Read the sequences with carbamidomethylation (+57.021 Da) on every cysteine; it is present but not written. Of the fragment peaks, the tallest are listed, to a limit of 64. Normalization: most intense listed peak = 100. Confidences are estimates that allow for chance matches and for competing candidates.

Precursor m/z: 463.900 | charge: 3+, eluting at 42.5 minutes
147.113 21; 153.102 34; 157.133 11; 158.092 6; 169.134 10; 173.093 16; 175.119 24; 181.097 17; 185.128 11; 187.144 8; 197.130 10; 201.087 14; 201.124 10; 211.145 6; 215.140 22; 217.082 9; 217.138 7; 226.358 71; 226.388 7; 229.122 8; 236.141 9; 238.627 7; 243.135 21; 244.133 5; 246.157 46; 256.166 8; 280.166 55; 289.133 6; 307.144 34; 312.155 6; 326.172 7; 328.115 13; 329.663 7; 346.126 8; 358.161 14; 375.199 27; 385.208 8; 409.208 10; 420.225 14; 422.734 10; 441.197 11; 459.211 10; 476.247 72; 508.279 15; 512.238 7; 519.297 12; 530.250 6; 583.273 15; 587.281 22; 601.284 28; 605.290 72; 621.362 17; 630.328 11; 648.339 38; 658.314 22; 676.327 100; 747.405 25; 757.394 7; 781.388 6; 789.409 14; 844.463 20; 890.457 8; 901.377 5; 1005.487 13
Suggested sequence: AALEDTLAETEAR
Assignment confidence: high
Mods: none | Calculated mass: 1388.6783 Da | Explained intensity: 56% | Backbone bonds with an ion: 10 of 12 | Protein match: Keratin, type I cytoskeletal 19 (KRT19, P08727) | Precursor neutral mass: 1388.678 Da | Stretches of unproven order: A1-L3
Fragment annotation: 175.12 = y(1); 246.16 = y(2); 375.20 = y(3); 476.25 = y(4); 238.63 = y(4)++; 605.29 = y(5); 676.33 = y(6); 789.41 = y(7); 890.46 = y(8); 1005.49 = y(9); 256.17 = b(3); 385.21 = b(4); 601.28 = b(6); 158.09 = y(1)-NH3; 587.28 = y(5)-H2O; 658.31 = y(6)-H2O; 329.66 = y(6)-H2O++; 583.27 = b(6)-H2O; 157.13 = internal AL-CO; 173.09 = internal AE-CO; 185.13 = internal AL; 187.14 = internal TL-CO; 197.13 = internal TL-H2O; 201.09 = internal AE; 215.14 = internal TL; 217.08 = internal DT; 243.14 = internal LE; 328.12 = internal EDT-H2O; 346.13 = internal EDT; 358.16 = internal LED; 459.21 = internal LEDT

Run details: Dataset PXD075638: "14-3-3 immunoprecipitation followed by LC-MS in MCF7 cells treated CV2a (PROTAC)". Sample source (organism): Homo sapiens. The study tests whether a molecular glue-based PROTAC (CV2a), linking a 14-3-3/ERα stabilizer to a VHL ligand, stabilizes the 14-3-3/ERα complex in cells. MCF7 cells were treated with vehicle (DMSO) or 10 µM CV2a for 6 or 24 h, and endogenous 14-3-3 was immunoprecipitated and its interactors were profiled by label-free LC-MS/MS. Conditions of this sample: strain: MCF7; material: cells; extract: pan-14-3-3 immunoprecipitation. The sample was digested using trypsin. Tandem mass spectra were obtained on Orbitrap Exploris 480 by means of HCD fragmentation.